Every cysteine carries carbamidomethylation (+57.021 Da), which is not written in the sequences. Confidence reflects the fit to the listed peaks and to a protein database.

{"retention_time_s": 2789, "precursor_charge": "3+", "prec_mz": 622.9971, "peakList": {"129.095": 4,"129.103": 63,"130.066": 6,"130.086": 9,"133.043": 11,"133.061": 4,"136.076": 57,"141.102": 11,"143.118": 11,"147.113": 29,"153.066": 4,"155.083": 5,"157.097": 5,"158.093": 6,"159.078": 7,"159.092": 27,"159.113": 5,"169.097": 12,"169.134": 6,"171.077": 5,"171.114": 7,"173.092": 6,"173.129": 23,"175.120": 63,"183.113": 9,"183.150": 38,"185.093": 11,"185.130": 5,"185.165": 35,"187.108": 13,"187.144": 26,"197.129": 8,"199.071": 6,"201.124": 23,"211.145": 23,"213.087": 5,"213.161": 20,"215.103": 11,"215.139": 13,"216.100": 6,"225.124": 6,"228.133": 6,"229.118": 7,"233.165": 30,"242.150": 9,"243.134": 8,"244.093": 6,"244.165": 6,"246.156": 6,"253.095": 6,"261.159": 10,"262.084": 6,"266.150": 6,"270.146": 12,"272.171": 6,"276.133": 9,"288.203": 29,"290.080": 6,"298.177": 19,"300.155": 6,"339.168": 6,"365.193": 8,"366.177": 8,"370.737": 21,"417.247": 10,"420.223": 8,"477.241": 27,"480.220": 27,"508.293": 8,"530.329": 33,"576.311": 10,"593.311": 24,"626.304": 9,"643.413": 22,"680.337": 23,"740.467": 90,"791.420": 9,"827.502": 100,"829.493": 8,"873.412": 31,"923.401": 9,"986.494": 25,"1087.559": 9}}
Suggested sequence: LNHDLSCTVSPLLEIR (0.99)
Molecular formula: C80H135N23O26S
Matched intensity: 37%
Bond coverage: 12 of 15
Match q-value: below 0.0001
Protein match: Metastasis-associated in colon cancer protein 1 (Macc1, E9PXX8)
Residues: 261-276
Organism: Mus musculus
Residues the ladder does not order: L1-N2, C7-V9
Explained peaks: {"827.502": "y_7", "740.467": "y_6", "175.120": "y_1", "530.329": "y_4", "288.203": "y_2", "480.220": "b_4", "593.311": "b_5", "680.337": "b_6", "643.413": "y_5", "370.737": "y_6^2", "298.177": "int(SPL)", "133.043": "immonium C(cam)", "417.247": "y_3", "923.401": "b_8-H2O", "365.193": "b_3", "366.177": "int(HDL)", "158.093": "y_1-NH3", "228.133": "b_2"}

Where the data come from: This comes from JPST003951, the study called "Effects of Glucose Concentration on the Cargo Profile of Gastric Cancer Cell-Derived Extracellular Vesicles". Sample source (organism): Mus musculus. Digestion protease: trypsin. The peptides were measured on Q Exactive.